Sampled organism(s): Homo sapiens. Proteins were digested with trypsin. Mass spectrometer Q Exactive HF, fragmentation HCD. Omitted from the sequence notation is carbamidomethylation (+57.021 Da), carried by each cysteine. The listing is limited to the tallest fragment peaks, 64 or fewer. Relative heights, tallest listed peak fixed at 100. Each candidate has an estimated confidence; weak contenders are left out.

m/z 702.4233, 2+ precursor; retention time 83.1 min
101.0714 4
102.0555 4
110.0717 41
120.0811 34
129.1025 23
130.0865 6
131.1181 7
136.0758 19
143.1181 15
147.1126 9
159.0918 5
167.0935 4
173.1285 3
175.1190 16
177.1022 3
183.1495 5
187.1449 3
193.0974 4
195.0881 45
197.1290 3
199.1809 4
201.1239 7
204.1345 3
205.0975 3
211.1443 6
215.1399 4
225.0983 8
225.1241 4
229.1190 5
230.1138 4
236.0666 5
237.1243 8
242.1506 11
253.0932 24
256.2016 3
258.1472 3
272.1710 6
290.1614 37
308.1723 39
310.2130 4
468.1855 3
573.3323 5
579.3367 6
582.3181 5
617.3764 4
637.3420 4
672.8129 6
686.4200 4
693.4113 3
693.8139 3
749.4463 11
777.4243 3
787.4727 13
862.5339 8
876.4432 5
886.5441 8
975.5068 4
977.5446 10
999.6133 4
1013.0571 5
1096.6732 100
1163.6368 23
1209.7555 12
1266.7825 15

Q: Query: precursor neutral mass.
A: A neutral mass of 1402.832 Da follows from (m/z − 1.00728) × 2.

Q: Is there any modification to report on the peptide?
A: No modification to report.

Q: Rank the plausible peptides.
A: HGLPLVTLTLPSR
Match probability: 98%

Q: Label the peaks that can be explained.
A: 110.07 immonium H; 167.09 a2; 173.13 internal-VT-CO; 175.12 y1; 183.15 internal-LP-CO; 187.14 internal-TL-CO; 195.09 b2; 197.13 internal-TL-H2O; 201.12 internal-VT; 211.14 internal-LP; 215.14 internal-TL; 290.16 b3-H2O; 308.17 b3; 310.21 internal-PLV; 573.33 y5; 617.38 b6; 686.42 y6; 693.41 parent-H2O(2+); 787.47 y7; 886.54 y8; 999.61 y9; 1096.67 y10; 1209.76 y11; 1266.78 y12

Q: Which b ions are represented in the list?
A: b2, b3 and b6.

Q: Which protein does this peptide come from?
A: Calcium uniporter regulatory subunit MCUb, mitochondrial (MCUB, Q9NWR8), residues 66 to 78.

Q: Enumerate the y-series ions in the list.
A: y1, y5, y6, y7, y8, y9, y10, y11 and y12.

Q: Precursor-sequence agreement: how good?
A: The calculated value is m/z 702.4221, and the resulting error is +1.7 ppm.